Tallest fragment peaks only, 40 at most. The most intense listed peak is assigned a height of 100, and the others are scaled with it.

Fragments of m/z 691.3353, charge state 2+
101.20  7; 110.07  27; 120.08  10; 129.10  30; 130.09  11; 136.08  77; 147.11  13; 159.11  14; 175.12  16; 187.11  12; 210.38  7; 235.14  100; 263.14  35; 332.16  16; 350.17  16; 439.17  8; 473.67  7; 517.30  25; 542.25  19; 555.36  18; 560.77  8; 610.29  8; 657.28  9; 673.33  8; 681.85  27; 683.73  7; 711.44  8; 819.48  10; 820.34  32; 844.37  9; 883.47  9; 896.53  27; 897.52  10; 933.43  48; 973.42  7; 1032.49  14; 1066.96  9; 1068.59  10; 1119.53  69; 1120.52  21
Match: YVSVLYDHEEK, confident
PTMs: none
Molecular formula: C63H92N14O21
Theoretical neutral mass: 1380.6561 Da
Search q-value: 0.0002
Neutral mass: 1380.656 Da
Ion assignments:
110.07  imm(H)
129.10  y1-H2O
130.09  y1-NH3
136.08  imm(Y)
147.11  y1
159.11  VS-CO internal
187.11  VS internal
235.14  a2
263.14  b2
332.16  b3-H2O
350.17  b3
542.25  y4
657.28  y5
820.34  y6
933.43  y7
1032.49  y8
1119.53  y9

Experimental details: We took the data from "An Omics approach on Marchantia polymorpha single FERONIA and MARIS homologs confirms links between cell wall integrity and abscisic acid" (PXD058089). Taxon: Marchantia polymorpha. Experimental condition: run type: fraction series; material: thallus with rhizoids; pooled conditions: Tak-1, Tak-2, Mpfer-1, Mpmri-1; extract: strong cation exchange fractionation; fraction: SCX fraction 8. Proteolysis was carried out with trypsin. Fragmentation by HCD; spectra measured on Q Exactive Plus.